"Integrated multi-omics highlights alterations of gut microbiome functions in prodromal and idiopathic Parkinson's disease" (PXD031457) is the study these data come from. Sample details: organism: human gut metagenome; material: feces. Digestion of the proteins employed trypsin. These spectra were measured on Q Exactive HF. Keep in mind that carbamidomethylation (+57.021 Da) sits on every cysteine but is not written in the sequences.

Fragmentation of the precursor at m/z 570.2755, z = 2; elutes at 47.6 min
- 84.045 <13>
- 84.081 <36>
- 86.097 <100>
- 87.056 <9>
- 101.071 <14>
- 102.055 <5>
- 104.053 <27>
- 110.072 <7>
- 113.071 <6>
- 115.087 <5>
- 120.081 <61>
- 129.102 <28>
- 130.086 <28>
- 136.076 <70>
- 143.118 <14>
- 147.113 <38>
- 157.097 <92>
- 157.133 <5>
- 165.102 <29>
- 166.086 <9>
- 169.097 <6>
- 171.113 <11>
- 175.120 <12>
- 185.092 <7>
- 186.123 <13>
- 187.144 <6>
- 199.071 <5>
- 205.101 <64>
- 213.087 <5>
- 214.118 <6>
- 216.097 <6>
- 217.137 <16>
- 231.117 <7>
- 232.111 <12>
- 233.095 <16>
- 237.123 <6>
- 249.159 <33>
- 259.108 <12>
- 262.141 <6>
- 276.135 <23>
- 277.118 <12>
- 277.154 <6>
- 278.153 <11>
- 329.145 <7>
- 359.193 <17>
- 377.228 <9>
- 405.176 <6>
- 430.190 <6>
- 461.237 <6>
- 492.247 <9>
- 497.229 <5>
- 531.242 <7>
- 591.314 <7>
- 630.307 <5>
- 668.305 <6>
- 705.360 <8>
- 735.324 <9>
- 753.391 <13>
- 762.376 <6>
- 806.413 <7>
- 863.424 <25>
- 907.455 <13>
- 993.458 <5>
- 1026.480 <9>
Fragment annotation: 147.113 is y1, 278.153 is y2, 377.228 is y3, 492.247 is y4, 591.314 is y5, 705.360 is y6, 806.413 is y7, 907.455 is y8, 233.095 is b2, 993.458 is b9, 129.102 is y1-18, 130.086 is y1-17, 205.101 is a2, 329.145 is internal NVD, 430.190 is internal TNVD, 84.081 is Imm-K-17, 87.056 is Imm-N, 104.053 is Imm-M
ID: TMTTNVDVMK - firm
Formula: C46H82N12O17S2
Theoretical neutral mass: 1138.5362 Da
Precursor error: +0.2 ppm
Share of listed intensity explained: 30%
Cleavages seen: 8 of 9
Neutral mass: 1138.536 Da
Residues whose order the peaks leave open: T1-M2